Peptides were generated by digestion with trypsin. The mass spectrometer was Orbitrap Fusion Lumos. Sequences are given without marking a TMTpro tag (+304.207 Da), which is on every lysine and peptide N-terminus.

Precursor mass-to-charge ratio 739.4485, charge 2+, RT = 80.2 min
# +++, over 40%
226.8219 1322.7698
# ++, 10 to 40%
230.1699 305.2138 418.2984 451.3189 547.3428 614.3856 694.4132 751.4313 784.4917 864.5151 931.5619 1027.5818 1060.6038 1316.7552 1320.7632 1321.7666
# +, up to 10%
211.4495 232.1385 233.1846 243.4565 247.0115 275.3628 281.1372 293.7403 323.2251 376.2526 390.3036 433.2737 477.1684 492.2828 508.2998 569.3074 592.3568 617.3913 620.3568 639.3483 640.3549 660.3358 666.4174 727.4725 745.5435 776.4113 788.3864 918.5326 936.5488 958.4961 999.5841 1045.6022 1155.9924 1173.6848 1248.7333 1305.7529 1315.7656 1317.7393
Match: LEFGLYK
Confidence in the match: 99%
Alternatives: -
Mods: only the fixed ones
Mass error: -0.9 ppm
Share of listed intensity explained: 38%
Bonds covered: 6 of 6
Neutral mass: 1476.882 Da
Identified fragments: intact tag (305.2138), a1 (390.3036), b1 (418.2984), y1 (451.3189), b2 (547.3428), y2 (614.3856), a3 (666.4174), b3 (694.4132), y3 (727.4725), b4 (751.4313), y4 (784.4917), b5 (864.5151), y5 (931.5619), a6 (999.5841), b6 (1027.5818), y6 (1060.6038)